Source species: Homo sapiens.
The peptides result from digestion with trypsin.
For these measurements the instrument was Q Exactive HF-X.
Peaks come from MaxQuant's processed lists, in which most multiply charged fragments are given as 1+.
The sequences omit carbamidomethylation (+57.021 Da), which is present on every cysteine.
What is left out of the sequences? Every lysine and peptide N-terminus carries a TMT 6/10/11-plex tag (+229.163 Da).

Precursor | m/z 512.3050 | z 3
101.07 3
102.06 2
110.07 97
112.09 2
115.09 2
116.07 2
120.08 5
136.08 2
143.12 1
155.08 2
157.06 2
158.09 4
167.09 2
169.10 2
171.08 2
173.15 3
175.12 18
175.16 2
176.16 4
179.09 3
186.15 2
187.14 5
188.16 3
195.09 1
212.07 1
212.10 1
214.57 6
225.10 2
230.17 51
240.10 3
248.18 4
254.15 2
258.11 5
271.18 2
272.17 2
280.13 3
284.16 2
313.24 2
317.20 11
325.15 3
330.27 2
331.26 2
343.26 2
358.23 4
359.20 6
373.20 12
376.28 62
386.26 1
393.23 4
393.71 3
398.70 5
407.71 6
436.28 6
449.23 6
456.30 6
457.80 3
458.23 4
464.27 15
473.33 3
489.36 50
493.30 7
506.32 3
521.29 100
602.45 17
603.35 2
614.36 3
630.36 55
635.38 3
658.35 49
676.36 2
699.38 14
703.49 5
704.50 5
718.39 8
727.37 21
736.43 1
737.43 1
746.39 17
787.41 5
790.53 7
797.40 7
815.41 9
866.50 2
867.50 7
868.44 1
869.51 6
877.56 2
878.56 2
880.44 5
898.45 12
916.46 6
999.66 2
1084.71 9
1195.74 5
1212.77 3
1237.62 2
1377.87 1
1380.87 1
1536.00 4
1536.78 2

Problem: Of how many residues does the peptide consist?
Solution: Residues: 10.

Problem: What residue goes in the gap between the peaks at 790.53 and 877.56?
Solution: The gap equals 87.03 and corresponds to serine (S), which has a residue mass of 87.03.

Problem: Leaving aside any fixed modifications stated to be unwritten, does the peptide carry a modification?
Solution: No, none.

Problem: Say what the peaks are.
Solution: 110.07 -> Imm-H | 120.08 -> Imm-F | 167.09 -> internal GH-CO | 195.09 -> internal GH | 225.10 -> internal HS | 230.17 -> tag ion | 317.20 -> b1 | 373.20 -> b5^2+ | 376.28 -> y1 | 407.71 -> b6-H2O^2+ | 436.28 -> a2 | 458.23 -> b7-H2O^2+ | 464.27 -> b2 | 489.36 -> y2 | 493.30 -> a3 | 521.29 -> b3 | 602.45 -> y3 | 630.36 -> a4 | 658.35 -> b4 | 703.49 -> y4 | 727.37 -> b5-H2O | 790.53 -> y5 | 877.56 -> y6

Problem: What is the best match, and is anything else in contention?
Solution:
1. SFGHSSTLIK | almost certain, 99%

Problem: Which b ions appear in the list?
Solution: b1, b2, b3, b4 and b5.

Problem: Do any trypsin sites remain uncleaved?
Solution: There are none.